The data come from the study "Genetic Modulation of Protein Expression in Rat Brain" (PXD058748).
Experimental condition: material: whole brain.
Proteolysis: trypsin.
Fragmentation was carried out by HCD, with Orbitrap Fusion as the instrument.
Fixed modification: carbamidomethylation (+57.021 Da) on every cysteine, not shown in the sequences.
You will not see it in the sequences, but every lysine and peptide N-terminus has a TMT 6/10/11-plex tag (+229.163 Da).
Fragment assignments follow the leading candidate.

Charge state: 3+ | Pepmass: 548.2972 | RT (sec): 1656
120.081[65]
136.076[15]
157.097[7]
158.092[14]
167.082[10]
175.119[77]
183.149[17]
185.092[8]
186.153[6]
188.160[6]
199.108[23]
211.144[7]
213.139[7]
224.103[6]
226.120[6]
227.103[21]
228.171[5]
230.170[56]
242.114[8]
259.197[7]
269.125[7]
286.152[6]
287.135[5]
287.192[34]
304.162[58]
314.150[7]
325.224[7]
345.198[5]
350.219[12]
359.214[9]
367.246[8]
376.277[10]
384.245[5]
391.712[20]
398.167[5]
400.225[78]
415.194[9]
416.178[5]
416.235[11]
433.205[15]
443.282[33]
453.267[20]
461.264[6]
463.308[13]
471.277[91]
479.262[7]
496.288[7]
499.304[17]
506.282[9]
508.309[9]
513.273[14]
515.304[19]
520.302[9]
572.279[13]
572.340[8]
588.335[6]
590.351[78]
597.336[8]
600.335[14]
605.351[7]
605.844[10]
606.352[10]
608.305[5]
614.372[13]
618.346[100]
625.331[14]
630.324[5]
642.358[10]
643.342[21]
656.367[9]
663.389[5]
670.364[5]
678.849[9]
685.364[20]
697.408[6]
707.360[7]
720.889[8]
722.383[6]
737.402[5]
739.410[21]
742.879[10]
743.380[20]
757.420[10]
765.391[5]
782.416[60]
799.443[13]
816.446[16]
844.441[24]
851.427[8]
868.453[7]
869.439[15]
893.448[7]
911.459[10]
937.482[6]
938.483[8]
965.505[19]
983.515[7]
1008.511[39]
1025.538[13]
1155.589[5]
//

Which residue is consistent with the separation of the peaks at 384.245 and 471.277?
The residue matching the gap of 87.032 is serine (S), residue mass 87.032.

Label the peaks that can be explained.
120.08 is imm F | 157.10 is internal PS-CO | 158.09 is y1-NH3 | 167.08 is internal PS-H2O | 175.12 is y1 | 183.15 is internal PL-CO | 185.09 is internal PS | 199.11 is internal PE-CO | 211.14 is internal PL | 227.10 is internal PE | 230.17 is whole tag | 259.20 is a1 | 286.15 is y2-H2O | 287.14 is y2-NH3 | 287.19 is b1 | 304.16 is y2 | 367.25 is internal PLR | 384.25 is b2 | 391.71 is y6-NH3++ | 400.23 is y6++ | 415.19 is y3-H2O | 416.18 is y3-NH3 | 433.21 is y3 | 443.28 is a3 | 453.27 is b3-H2O | 471.28 is b3 | 496.29 is internal EPLR | 513.27 is y8++ | 572.28 is y4-NH3 | 590.35 is a4 | 597.34 is b9-NH3++ | 600.34 is b4-H2O | 605.84 is b9++ | 618.35 is b4 | 625.33 is internal PLREE | 630.32 is y10++ | 670.36 is b10++ | 678.85 is y11++ | 685.36 is y5-NH3 | 722.38 is internal PEPLRE | 782.42 is y6-NH3 | 799.44 is y6 | 816.45 is a6 | 844.44 is b6 | 911.46 is y7-NH3 | 1008.51 is y8-NH3 | 1025.54 is y8 | 1155.59 is y9-NH3

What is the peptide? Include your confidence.
GPSFPEPLREER
Estimated probability: 99%

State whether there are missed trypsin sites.
Cleavage did not occur after R9; the total is 1.